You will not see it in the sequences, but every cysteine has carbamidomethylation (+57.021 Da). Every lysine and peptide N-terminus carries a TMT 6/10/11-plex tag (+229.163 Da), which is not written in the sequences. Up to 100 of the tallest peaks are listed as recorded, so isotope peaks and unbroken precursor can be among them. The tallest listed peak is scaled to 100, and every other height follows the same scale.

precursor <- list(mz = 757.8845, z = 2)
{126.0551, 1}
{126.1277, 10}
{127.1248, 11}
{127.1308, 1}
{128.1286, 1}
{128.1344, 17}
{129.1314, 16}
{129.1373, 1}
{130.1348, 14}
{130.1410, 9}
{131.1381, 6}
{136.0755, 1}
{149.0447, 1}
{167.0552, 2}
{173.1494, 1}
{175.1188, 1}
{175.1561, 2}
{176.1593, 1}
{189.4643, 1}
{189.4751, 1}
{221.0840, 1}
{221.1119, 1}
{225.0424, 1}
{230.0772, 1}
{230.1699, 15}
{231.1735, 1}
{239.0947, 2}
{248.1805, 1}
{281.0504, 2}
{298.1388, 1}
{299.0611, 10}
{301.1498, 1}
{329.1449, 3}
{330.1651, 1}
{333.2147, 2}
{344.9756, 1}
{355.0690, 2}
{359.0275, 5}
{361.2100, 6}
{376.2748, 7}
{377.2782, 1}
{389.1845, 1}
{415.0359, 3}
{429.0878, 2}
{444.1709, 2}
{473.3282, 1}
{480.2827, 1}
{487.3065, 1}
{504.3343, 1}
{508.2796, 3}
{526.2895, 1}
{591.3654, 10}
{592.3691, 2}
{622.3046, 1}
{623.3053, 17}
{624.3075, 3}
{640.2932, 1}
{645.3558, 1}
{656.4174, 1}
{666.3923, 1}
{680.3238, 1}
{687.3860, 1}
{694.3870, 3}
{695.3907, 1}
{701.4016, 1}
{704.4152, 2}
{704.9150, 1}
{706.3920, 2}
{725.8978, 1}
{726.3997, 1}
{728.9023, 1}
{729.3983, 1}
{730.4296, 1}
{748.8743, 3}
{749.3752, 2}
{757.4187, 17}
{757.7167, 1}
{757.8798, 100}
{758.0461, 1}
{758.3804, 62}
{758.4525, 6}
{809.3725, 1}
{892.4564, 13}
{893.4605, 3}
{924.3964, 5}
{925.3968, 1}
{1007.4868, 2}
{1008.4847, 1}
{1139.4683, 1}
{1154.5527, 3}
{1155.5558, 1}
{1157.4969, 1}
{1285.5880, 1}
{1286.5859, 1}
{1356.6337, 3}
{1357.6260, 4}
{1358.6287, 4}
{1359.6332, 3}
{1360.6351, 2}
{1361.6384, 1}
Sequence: MFDGEDSQK (very high)
Modifications: only the fixed ones; Precursor error: +3.7 ppm; Explained intensity: 75%; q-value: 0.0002; Protein's organism: Oceanidesulfovibrio marinus; Measured neutral mass: 1513.754 Da; Order not fixed by the main ion series: none
Interpreted peaks:
- y1, 376.2748
- y2, 504.3343
- y3, 591.3654
- y4, 706.3920
- y6, 892.4564
- y7, 1007.4868
- y8, 1154.5527
- b1, 361.2100
- b2, 508.2796
- b3, 623.3053
- b4, 680.3238
- b5, 809.3725
- b6, 924.3964
- y2-NH3, 487.3065
- a1, 333.2147
- a2, 480.2827
- p-H2O 2+, 748.8743
- p 2+, 757.8798
- intact tag, 230.1699
- reporter, 126.1277
- reporter, 127.1248
- reporter, 127.1308
- reporter, 128.1286
- reporter, 128.1344
- reporter, 129.1314
- reporter, 129.1373
- reporter, 130.1348
- reporter, 130.1410
- reporter, 131.1381
- intact tag 13C, 231.1735
- y1 13C, 377.2782
- y3 13C, 592.3691
- b3 13C, 624.3075
- p-H2O 2+ 13C, 749.3752
- p 2+ 13C, 758.3804
- y6 13C, 893.4605
- b6 13C, 925.3968
- y7 13C, 1008.4847
- y8 13C, 1155.5558

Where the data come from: The sample derives from Oceanidesulfovibrio marinus. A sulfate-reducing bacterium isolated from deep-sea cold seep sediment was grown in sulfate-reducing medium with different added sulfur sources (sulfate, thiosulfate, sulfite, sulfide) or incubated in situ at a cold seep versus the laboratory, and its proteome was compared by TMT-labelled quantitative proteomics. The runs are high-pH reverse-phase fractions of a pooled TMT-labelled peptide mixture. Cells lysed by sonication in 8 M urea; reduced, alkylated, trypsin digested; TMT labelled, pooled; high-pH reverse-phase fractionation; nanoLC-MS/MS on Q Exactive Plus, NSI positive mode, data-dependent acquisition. The digesting enzyme was trypsin. Measured on Q Exactive Plus (HCD).